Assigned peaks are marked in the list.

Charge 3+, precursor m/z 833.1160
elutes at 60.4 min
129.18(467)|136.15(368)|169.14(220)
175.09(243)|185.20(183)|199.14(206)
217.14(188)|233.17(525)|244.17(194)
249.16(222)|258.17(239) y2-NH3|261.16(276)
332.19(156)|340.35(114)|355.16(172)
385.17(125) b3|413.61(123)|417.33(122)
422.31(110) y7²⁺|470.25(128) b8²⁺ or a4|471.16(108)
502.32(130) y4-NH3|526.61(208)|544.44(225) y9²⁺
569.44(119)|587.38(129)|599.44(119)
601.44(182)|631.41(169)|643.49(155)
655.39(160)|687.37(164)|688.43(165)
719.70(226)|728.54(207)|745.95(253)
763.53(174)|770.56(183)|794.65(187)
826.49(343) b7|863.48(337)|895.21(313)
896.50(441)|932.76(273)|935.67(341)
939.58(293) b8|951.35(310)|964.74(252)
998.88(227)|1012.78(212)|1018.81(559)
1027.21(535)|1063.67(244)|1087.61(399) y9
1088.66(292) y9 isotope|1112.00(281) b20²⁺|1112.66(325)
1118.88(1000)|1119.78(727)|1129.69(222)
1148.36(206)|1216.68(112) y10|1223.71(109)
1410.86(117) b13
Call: VRELEQALLASAEPFPKVEDQK - 99%
Error: +1.5 ppm | Share of listed intensity explained: 17% | Protein: A-kinase anchor protein 9 (Akap9, Q70FJ1) | Position in protein: 2113-2134 | Protein's organism: Mus musculus | Neutral mass: 2496.326 Da | Order not fixed by the main ion series: V1-E3, L4-A7, L9-A12, P14-F15, P16-D20, Q21-K22

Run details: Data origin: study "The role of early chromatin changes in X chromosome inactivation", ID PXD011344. The specimen is from Mus musculus. Recorded for this sample: strain: TX1072 female embryonic stem cell line or derived clone; material: embryonic stem cell nuclear extract; extract: anti-FLAG immunoprecipitation, on-bead digest. The peptides come from proteins digested with trypsin. Acquired on Orbitrap Fusion with HCD. Fragment m/z values are accurate only to about 0.5.